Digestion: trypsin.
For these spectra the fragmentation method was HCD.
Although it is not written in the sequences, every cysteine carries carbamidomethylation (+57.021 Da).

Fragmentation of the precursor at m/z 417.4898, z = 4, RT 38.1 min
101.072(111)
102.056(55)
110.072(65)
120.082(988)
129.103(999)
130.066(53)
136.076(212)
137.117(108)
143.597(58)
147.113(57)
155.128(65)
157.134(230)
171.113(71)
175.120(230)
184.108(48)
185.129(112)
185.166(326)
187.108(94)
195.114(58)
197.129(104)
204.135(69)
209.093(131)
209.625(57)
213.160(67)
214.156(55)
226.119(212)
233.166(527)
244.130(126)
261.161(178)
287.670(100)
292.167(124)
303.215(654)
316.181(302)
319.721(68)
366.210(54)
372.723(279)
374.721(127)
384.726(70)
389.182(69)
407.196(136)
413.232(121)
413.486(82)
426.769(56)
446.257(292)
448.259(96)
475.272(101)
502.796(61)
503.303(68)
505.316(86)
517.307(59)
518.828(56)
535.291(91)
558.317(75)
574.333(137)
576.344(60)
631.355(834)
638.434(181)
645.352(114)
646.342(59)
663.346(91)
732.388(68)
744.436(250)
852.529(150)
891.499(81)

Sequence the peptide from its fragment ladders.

The neutral mass of the precursor (m/z 417.4898, 4+) is 1665.930 Da.

We read the y series from the C-terminus, starting from water plus a proton (19.018):
y1 175.120: +156.102 = R
y2 303.215: +128.095 = K
y4 517.307: +214.092 = a gap that fits D + V (order open)
y5 574.333: +57.026 = G
y6 631.355: +57.022 = G
y7 744.436: +113.081 = L/I
y8 891.499: +147.063 = F
From the last y ion up to MH+: 775.44 = a gap, not read here

Stepping through the b ions from the N-terminus, beginning from a proton (1.007):
b2 244.130: +243.123 = a gap that fits D + K, or R + S (order open)
b3 407.196: +163.066 = Y
b4 535.291: +128.095 = K
b5 663.346: +128.055 = Q

From b 663.346, y 891.499 and the neutral mass: 113.10 = L/I

Together the steps give {243.123}YKQLFLGG{214.092}KR, with each open stretch written as its mass. Leu and Ile weigh the same, so both are written L.

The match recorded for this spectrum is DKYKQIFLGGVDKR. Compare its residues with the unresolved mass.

- DK: calculated 243.122, observed 243.123
- VD: calculated 214.095, observed 214.092
The peptide's calculated mass is 1665.920 Da.

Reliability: confident, 98%
Marked peaks:
101.072 → imm. Q
120.082 → imm. F
136.076 → imm. Y
143.597 → y2-NH3 2+
171.113 → internal-LG
175.120 → y1
209.625 → y3 2+
226.119 → b2-H2O
233.166 → internal-IF-CO
244.130 → b2
261.161 → internal-IF
287.670 → y5 2+
292.167 → internal-KY
303.215 → y2
316.181 → y6 2+
372.723 → y7 2+
389.182 → b3-H2O
407.196 → b3
413.232 → precursor-NH3 4+
413.486 → precursor-NH3 4+ M+1
446.257 → y8 2+
475.272 → y12 3+
502.796 → y9 2+
517.307 → y4
535.291 → b4
558.317 → y10-NH3 2+
574.333 → y5
631.355 → y6
663.346 → b5
744.436 → y7
891.499 → y8